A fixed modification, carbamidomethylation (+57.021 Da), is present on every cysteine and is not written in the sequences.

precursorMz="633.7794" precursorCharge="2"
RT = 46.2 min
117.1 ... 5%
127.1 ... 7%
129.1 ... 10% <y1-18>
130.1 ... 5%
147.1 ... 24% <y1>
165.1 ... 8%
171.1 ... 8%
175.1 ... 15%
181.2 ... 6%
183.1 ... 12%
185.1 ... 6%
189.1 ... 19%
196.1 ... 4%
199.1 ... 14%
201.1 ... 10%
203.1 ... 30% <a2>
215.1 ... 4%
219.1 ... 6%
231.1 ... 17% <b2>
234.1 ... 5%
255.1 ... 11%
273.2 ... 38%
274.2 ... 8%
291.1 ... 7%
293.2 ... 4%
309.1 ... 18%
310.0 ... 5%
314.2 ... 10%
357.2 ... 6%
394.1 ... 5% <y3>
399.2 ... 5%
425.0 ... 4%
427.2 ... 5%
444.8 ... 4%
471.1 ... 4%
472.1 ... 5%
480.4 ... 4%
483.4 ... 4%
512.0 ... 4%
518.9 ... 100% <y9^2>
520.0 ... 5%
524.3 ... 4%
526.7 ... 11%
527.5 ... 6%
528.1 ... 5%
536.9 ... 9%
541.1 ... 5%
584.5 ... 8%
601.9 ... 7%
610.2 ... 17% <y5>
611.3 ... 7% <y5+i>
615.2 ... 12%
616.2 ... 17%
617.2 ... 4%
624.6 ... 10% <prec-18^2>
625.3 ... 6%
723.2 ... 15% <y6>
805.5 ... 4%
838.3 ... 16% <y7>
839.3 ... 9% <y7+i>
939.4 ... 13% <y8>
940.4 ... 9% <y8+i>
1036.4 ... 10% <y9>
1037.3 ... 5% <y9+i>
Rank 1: TEPTDISESCK
Estimated confidence: almost certain
Modified residues: only the fixed ones; Calculated mass: 1265.5445 Da; Matched intensity: 44%; Protein match: E3 ubiquitin-protein ligase TRIM33 (Trim33, Q99PP7); Organism: Mus musculus; Observed mass: 1265.544 Da

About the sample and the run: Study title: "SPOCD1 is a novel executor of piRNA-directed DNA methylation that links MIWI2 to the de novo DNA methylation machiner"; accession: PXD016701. Derived from Mus musculus. Recorded for this sample: material: foetal testis; time: embryonic day 16.5; genotype: Spocd1 HA-tagged (Spocd1HA/+); treatment: benzonase; extract: anti-HA immunoprecipitation. Cleaved with trypsin. The fragmentation method was HCD, and the measurements were made on Orbitrap Fusion Lumos. Low-resolution MS/MS; allow 0.5 m/z on fragment masses.